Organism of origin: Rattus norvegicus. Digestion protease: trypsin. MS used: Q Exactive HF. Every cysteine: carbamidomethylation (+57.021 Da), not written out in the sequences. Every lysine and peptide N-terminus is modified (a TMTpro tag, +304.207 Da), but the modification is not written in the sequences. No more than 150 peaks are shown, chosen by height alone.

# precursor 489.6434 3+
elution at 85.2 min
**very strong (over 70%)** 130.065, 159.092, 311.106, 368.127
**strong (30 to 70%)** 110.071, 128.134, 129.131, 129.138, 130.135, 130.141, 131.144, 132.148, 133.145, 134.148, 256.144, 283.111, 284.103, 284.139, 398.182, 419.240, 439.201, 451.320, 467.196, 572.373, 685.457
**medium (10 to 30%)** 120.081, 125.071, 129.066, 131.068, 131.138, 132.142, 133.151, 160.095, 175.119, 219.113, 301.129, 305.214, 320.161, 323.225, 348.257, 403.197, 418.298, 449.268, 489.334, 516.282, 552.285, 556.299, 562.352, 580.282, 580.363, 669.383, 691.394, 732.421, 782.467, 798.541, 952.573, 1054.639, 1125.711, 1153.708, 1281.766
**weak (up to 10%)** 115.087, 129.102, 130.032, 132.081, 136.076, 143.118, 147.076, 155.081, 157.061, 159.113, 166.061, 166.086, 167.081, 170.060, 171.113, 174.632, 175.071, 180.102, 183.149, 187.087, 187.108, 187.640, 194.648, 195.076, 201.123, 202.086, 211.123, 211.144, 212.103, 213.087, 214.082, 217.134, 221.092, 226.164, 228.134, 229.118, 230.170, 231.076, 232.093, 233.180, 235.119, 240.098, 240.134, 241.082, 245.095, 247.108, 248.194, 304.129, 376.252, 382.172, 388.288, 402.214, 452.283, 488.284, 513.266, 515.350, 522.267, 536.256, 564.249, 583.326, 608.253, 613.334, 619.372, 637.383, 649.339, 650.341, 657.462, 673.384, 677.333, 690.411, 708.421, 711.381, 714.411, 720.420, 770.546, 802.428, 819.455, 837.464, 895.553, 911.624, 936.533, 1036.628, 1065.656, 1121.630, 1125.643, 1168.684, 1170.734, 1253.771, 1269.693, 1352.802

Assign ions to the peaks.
{"110.071": "immonium H", "120.081": "immonium F", "128.134": "tag reporter", "129.131": "tag reporter", "129.138": "tag reporter", "130.135": "tag reporter", "130.141": "tag reporter", "131.138": "tag reporter", "131.144": "tag reporter", "132.142": "tag reporter", "132.148": "tag reporter", "133.145": "tag reporter", "133.151": "tag reporter", "134.148": "tag reporter", "175.119": "y1", "305.214": "intact tag", "402.214": "y3-NH3", "419.240": "y3", "515.350": "b2", "556.299": "y4", "572.373": "b3", "657.462": "a4", "669.383": "y5", "685.457": "b4", "770.546": "a5", "782.467": "y6", "798.541": "b5", "895.553": "y7", "911.624": "b6", "952.573": "y8", "1065.656": "y9"}

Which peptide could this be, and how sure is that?
PLGLLLHPFR
Match probability: 0.99

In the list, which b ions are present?
b2, b3, b4, b5 and b6.

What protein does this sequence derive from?
SEC24 homolog B, COPII coat complex component (Sec24b, A0ABK0LR69), residues 596 to 605.

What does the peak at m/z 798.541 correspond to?
The ion observed at m/z 798.541 is b5. It represents the first 5 residues (PLGLL), charge 1+.

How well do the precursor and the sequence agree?
From the calculated m/z, 489.6437, an error of -0.7 ppm follows.